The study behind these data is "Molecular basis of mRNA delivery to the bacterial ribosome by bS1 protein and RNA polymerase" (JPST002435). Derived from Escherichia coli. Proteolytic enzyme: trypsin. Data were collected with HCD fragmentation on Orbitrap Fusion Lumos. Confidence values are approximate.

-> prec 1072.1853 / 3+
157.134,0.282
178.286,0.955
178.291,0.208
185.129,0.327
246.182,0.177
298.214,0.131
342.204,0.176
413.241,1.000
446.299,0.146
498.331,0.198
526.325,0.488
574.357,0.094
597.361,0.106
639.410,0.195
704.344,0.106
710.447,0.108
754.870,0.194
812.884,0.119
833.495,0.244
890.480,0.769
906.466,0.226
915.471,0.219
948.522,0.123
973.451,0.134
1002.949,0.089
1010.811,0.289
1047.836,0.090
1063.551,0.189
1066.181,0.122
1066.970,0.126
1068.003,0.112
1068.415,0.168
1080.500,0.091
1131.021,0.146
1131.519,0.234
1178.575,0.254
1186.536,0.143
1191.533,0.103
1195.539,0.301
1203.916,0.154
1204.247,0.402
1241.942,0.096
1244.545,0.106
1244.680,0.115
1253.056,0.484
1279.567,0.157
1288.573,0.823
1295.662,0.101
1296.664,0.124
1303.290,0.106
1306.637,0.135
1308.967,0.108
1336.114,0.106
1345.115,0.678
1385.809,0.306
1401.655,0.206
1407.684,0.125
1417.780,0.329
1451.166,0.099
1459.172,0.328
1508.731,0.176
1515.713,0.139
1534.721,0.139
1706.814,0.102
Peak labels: 246.18 is y2 +VK, 446.30 is y4 +SI, 574.36 is y5 +Q, 833.50 is y7 +MK, 948.52 is y8 +D, 1063.55 is y9 +D, 1178.58 is y10 +D, 1306.64 is y11 +Q, 1407.68 is y12 +T, 704.34 is y12^2, 1508.73 is y13 +T, 754.87 is y13^2, 1066.97 is y19^2, 1131.02 is y20^2 +K, 1195.54 is y21^2 +E, 1253.06 is y22^2 +D, 1288.57 is y23^2 +A, 1345.12 is y24^2 +L, 1401.66 is y25^2 +I, 1459.17 is y26^2 +D, 1515.71 is y27^2 +L, 1010.81 is y27^3, 185.13 is b2 +AL, 298.21 is b3 +L, 413.24 is b4 +D, 526.33 is b5 +I, 639.41 is b6 +L, 710.45 is b7 +A, 1706.81 is b16, 1191.53 is b22^2, 1534.72 is b28^2, 1186.54 is y21-H2O^2, 1244.55 is y22-NH3^2, 1279.57 is y23-H2O^2, 1336.11 is y24-H2O^2, 157.13 is a2, 498.33 is a5, 1066.18 is parent-H2O^3, 342.20 is internal-LLD, 1131.52 is y20^2 isotope
Call: ALLDILADEKEN(-17.03)GPEDTTQDDDMKQSIVK 70%
Measured neutral mass: 3213.534 Da